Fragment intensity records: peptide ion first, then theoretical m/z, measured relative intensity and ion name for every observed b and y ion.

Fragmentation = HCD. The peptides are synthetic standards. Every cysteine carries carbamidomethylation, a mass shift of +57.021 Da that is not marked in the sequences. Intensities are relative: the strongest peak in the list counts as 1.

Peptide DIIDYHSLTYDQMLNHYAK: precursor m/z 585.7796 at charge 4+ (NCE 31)
(745.399 1.00)(y6) (229.118 0.91)(b2) (704.667 0.76)(y17^3) (876.440 0.58)(y7) (632.315 0.57)(y5)
(666.972 0.52)(y16^3) (792.380 0.50)(y13^2) (628.630 0.43)(y15^3) (574.275 0.32)(y14^3) (147.113 0.32)(y1)
(860.909 0.30)(y14^2) (518.272 0.28)(y4) (692.322 0.27)(y11^2) (381.213 0.26)(y3) (218.150 0.25)(y2)
(560.266 0.22)(y9^2) (438.723 0.18)(y7^2) (641.798 0.17)(y10^2) (1119.525 0.15)(y9) (502.753 0.08)(y8^2)
(1004.498 0.08)(y8) (999.954 0.06)(y16^2) (373.203 0.06)(y6^2)

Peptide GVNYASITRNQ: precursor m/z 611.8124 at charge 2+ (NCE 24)
(718.384 1.00)(y6) (789.421 0.81)(y7) (518.268 0.52)(y4) (271.140 0.50)(b3) (631.352 0.28)(y5)
(505.241 0.25)(b5) (952.485 0.23)(y8) (434.203 0.20)(b4) (533.767 0.19)(y9^2) (417.220 0.19)(y3)
(261.119 0.17)(y2) (962.505 0.15)(b9) (157.097 0.14)(b2) (1066.528 0.12)(y9) (147.076 0.10)(y1)
(592.273 0.07)(b6) (1076.548 0.07)(b10) (806.404 0.04)(b8) (705.357 0.03)(b7) (476.746 0.03)(y8^2)
(481.756 0.02)(b9^2) (538.778 0.02)(b10^2) (136.074 0.01)(Y immonium) (583.302 0.01)(y10^2) (395.214 0.01)(y7^2)

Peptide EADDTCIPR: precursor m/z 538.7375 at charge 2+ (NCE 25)
(272.172 1.00)(y2) (545.286 0.39)(y4) (876.388 0.36)(y7) (646.334 0.26)(y5) (385.256 0.22)(y3)
(761.361 0.16)(y6) (201.087 0.10)(b2) (323.671 0.05)(y5^2) (175.119 0.05)(y1) (947.425 0.04)(y8)
(438.698 0.03)(y7^2) (474.216 0.03)(y8^2) (381.184 0.02)(y6^2) (532.189 0.02)(b5) (805.303 0.02)(b7)
(692.219 0.02)(b6) (316.114 0.01)(b3) (431.141 0.01)(b4) (273.147 0.01)(y4^2)

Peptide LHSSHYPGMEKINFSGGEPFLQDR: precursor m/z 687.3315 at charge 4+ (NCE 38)
(775.410 1.00)(y6) (531.289 0.65)(y4) (678.357 0.58)(y5) (251.150 0.52)(b2) (175.119 0.49)(y1)
(388.208 0.39)(y6^2) (418.204 0.36)(y3) (562.273 0.31)(b5) (725.337 0.30)(b6) (1018.495 0.15)(y9)
(338.182 0.11)(b3) (1105.527 0.10)(y10) (290.146 0.10)(y2) (281.640 0.09)(b5^2) (1366.639 0.07)(y12)
(570.251 0.05)(b10^2) (961.474 0.05)(y8) (1139.494 0.05)(b10) (1252.596 0.05)(y11) (363.172 0.04)(b6^2)
(1011.491 0.04)(y18^2) (440.209 0.04)(b8^2) (1248.584 0.03)(y22^2) (425.214 0.03)(b4) (1479.723 0.03)(y13)
(1010.451 0.03)(b9) (934.454 0.02)(y16^2) (904.452 0.02)(y7) (747.862 0.02)(b13^2) (740.365 0.02)(y13^2)
(634.298 0.02)(b11^2) (821.396 0.02)(b14^2) (690.323 0.02)(b19^3) (642.312 0.02)(y17^3)

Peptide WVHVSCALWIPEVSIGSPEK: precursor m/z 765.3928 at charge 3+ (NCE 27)
(1042.542 1.00)(y10) (521.774 0.56)(y10^2) (953.466 0.33)(b8) (1139.546 0.32)(b9) (522.282 0.22)(b4)
(1252.630 0.20)(b10) (570.276 0.15)(b9^2) (816.446 0.12)(y8) (840.382 0.10)(b7) (717.378 0.10)(y7)
(1155.626 0.07)(y11) (945.489 0.07)(y9) (578.316 0.04)(y11^2) (147.113 0.04)(y1) (517.262 0.04)(y5)
(373.208 0.03)(y3) (477.237 0.03)(b8^2) (460.240 0.03)(y4) (626.818 0.03)(b10^2) (630.346 0.02)(y6)

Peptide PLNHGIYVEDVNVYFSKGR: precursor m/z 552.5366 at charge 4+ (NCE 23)
(657.328 1.00)(y11^2) (788.394 0.51)(y13^2) (706.862 0.44)(y12^2) (398.211 0.37)(b7^2) (592.807 0.36)(y10^2)
(795.415 0.25)(b7) (447.745 0.25)(b8^2) (316.679 0.24)(b6^2) (676.336 0.23)(b12^2) (632.352 0.23)(b6)
(569.780 0.22)(b10^2) (757.399 0.18)(y6) (535.293 0.16)(y9^2) (512.267 0.15)(b9^2) (594.336 0.15)(y5)
(525.932 0.15)(y13^3) (485.759 0.14)(y8^2) (666.334 0.13)(y17^3) (519.267 0.12)(b5) (379.203 0.12)(y6^2)
(725.870 0.10)(b13^2) (471.577 0.09)(y12^3) (704.029 0.09)(y18^3) (260.137 0.09)(b5^2) (447.267 0.08)(y4)
(619.314 0.07)(b11^2) (894.483 0.07)(b8) (211.144 0.03)(b2) (807.402 0.03)(b14^2) (428.737 0.02)(y7^2)
(970.510 0.02)(y8) (462.246 0.02)(b4) (297.672 0.02)(y5^2) (175.119 0.02)(y1)

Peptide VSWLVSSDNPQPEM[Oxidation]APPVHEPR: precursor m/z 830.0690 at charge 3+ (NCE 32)
(831.447 1.00)(y7) (272.172 0.52)(y2) (1275.615 0.40)(y11) (373.187 0.27)(b3) (486.271 0.20)(b4)
(750.867 0.18)(y13^2) (638.311 0.17)(y11^2) (538.273 0.17)(y4) (902.484 0.15)(y8) (734.394 0.13)(y6)
(401.214 0.13)(y3) (175.119 0.10)(y1) (1049.520 0.07)(y9) (187.108 0.07)(b2) (952.434 0.07)(y17^2)
(1001.968 0.06)(y18^2) (585.340 0.06)(b5) (416.227 0.06)(y7^2) (1058.510 0.05)(y19^2) (702.340 0.04)(y12^2)
(525.263 0.04)(y9^2)

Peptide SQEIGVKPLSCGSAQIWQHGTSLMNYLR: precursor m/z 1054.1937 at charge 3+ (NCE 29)
(1054.535 1.00)(y9) (345.140 0.06)(b3) (1191.594 0.05)(y10) (216.098 0.04)(b2) (596.301 0.04)(y10^2)
(614.314 0.02)(b6) (896.466 0.02)(y7) (1505.732 0.02)(y12) (175.119 0.02)(y1) (1319.652 0.02)(y11)
(515.246 0.02)(b5) (1274.133 0.01)(y22^2) (753.370 0.01)(y12^2) (828.425 0.01)(b16^2) (458.225 0.01)(b4)
(997.514 0.01)(y8) (565.309 0.01)(y4) (771.883 0.01)(b15^2)

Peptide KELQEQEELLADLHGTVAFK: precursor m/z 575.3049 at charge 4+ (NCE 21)
(586.327 1.00)(y11^2) (529.785 0.73)(y10^2) (642.869 0.63)(y12^2) (707.390 0.39)(y13^2) (771.912 0.27)(y14^2)
(507.741 0.22)(b8^2) (443.219 0.18)(b7^2) (499.287 0.15)(b4) (628.330 0.15)(b5) (494.267 0.14)(y9^2)
(378.698 0.13)(b6^2) (371.229 0.13)(b3) (564.283 0.12)(b9^2) (428.915 0.11)(y12^3) (756.389 0.10)(b6)
(436.753 0.10)(y8^2) (391.221 0.09)(y11^3) (1014.474 0.09)(b8) (314.669 0.08)(b5^2) (885.431 0.07)(b7)
(557.630 0.07)(y15^3) (622.356 0.04)(y6) (1127.558 0.03)(b9) (620.825 0.03)(b10^2) (600.644 0.03)(y16^3)
(258.145 0.03)(b2) (471.929 0.03)(y13^3) (514.944 0.03)(y14^3) (380.211 0.02)(y7^2) (835.941 0.02)(y15^2)
(759.415 0.02)(y7) (612.311 0.02)(b16^3) (147.113 0.02)(y1) (250.147 0.02)(b4^2) (681.025 0.02)(y18^3)
(294.181 0.01)(y2) (1058.563 0.01)(y10) (987.526 0.01)(y9) (900.462 0.01)(y16^2) (872.499 0.01)(y8)
(656.343 0.01)(b11^2) (713.857 0.01)(b12^2) (867.439 0.01)(b15^2) (1171.647 0.01)(y11)